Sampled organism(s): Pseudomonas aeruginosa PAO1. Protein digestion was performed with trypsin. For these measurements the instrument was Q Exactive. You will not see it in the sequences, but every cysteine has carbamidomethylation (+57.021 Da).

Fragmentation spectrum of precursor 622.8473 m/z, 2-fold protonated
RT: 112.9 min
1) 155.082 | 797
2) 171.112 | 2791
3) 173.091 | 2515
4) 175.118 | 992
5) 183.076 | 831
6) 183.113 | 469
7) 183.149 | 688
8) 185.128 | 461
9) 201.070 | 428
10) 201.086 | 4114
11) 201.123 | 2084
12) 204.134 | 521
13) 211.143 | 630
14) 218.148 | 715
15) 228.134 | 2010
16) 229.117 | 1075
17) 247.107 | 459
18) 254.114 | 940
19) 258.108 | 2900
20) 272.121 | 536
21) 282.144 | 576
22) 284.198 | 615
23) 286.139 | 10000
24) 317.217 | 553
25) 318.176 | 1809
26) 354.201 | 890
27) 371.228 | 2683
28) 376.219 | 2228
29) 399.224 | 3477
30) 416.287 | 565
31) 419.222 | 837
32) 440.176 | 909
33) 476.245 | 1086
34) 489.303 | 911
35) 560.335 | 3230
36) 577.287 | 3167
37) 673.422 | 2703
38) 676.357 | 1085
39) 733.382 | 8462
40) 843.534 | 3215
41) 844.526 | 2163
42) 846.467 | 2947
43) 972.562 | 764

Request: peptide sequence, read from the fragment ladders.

The 2+ precursor at m/z 622.8473 corresponds to a neutral mass of 1243.680 Da.

y series, read from the C-terminus, starting from water plus a proton (19.018):
y2 204.134: +185.116 = perhaps G + K (order unknown)
y3 318.176: +114.042 = N
y4 419.222: +101.046 = T
y5 476.245: +57.023 = G
y6 577.287: +101.042 = T
y7 676.357: +99.070 = V
y8 733.382: +57.025 = G
y9 846.467: +113.085 = L/I
Last y ion to MH+: 398.22 = an open gap

The b series goes from the N-terminus, and its starting value is a proton (1.007):
b2 171.112: +170.105 = perhaps A + V, or G + L/I (order unknown)
b3 286.139: +115.027 = D
b4 399.224: +113.085 = L/I

Combined: [170.105]DLLGVTGTN[185.116]. These steps give only the mass of each gap. L stands for leucine or isoleucine, which have the same mass.

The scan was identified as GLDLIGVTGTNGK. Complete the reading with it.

GL weighs 170.106, for the gap of 170.105.
GK weighs 185.116, for the gap of 185.116.
Whole peptide: calculated 1243.677 Da, measured 1243.680.

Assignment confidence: 99%
Fragment annotation:
  204.134 y2
  318.176 y3
  419.222 y4
  476.245 y5
  577.287 y6
  676.357 y7
  733.382 y8
  846.467 y9
  171.112 b2
  286.139 b3
  399.224 b4
  371.228 a4
  183.113 internal VT-H2O
  201.123 internal VT
  229.117 internal LD
  284.198 internal LIG
Another precursor seems to contribute: EAAEGLIALSAAK (2+), giving b2 201.086, y2 218.148, b3 272.121, y4 376.219, y5 489.303, y6 560.335, y7 673.422